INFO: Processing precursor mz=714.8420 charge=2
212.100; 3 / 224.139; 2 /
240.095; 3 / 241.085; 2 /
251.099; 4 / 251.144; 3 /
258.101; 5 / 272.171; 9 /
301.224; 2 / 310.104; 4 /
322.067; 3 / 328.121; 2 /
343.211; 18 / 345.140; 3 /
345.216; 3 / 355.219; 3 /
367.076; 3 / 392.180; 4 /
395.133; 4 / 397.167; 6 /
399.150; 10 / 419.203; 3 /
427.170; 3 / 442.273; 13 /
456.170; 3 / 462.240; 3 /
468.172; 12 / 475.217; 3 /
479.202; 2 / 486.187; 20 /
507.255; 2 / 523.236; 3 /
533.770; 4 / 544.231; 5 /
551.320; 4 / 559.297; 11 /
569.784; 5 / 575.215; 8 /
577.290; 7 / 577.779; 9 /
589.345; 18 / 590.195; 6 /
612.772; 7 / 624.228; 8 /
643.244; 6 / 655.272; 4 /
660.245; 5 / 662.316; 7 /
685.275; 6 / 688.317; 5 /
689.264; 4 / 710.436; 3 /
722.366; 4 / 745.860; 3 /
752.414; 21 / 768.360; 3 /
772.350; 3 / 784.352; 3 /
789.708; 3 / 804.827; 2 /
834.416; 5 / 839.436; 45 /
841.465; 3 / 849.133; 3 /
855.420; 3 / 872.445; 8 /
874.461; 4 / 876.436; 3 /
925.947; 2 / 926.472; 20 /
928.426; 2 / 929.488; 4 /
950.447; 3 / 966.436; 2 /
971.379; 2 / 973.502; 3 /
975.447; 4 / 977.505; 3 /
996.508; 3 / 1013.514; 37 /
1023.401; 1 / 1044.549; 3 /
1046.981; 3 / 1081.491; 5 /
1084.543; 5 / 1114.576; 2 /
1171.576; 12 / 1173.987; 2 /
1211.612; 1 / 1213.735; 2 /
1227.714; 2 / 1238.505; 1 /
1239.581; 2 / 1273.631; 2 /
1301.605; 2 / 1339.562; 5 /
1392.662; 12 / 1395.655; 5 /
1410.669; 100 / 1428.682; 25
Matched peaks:
y2+ +PR: 272.171
y3+ +A: 343.211
y4+ +V: 442.273
y5+ +F: 589.345
y6+ +Y: 752.414
y7+ +S: 839.436
y8+ +S: 926.472
y9+ +S: 1013.514
y9++: 507.255
y10+ +A: 1084.543
y11+ +S: 1171.576
b3+ +QES: 345.140
y10-H2O++: 533.770
y11-H2O++: 577.290
y11-NH3++: 577.779
b2-H2O+: 240.095
b2-NH3+: 241.085
b4-NH3+: 399.150
b5-NH3+: 486.187
b7-NH3+: 660.245
p+: 1428.682
What it could be:
1. QESASSSYFVAPR | 0.99
Chemical formula: C62H93N17O22
Theoretical neutral mass: 1427.6681 Da
Matched intensity: 42%
Bond coverage: 10 of 12
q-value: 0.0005
Protein match: Synaptopodin-2 (SYNPO2, Q9UMS6)
Protein positions: 1059-1071
Taxon: Homo sapiens
Neutral mass: 1427.669 Da
Order taken from the database: Q1-E2, P12-R13

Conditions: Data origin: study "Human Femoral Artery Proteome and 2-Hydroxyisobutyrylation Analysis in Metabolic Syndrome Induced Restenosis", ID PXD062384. Sample organism: Homo sapiens. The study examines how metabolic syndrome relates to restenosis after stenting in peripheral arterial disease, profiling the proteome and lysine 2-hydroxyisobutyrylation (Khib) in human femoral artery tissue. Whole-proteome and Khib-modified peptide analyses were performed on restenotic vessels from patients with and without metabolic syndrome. Digestion: trypsin. Instrument of acquisition: timsTOF Pro. Fragment peaks have been charge-reduced to 1+ wherever their charge could be determined.